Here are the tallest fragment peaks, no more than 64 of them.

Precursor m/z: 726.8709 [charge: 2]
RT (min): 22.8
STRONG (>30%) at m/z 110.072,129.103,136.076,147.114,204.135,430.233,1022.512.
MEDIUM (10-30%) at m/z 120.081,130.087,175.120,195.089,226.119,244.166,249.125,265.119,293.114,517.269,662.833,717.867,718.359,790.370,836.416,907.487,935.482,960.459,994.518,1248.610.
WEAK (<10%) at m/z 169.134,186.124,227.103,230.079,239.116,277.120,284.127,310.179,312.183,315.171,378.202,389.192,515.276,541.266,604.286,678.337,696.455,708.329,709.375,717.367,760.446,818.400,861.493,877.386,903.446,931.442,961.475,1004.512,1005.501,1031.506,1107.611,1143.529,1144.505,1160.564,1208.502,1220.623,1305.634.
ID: FEDTVTPQYKPK - moderate, 70% / something unlisted - very weak, 30%
Precursor neutral mass: 1451.727 Da
Fragment ions: 147.114 y1+; 244.166 y2+; 760.446 y6+; 861.493 y7+; 277.120 b2+; 790.370 b7+; 129.103 y1-H2O+; 130.087 y1-NH3+; 249.125 a2+; 717.867 prec-H2O++; 718.359 prec-NH3++; 120.081 imm F; 136.076 imm Y

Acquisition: Cleavage enzyme: trypsin. The method of fragmentation was HCD.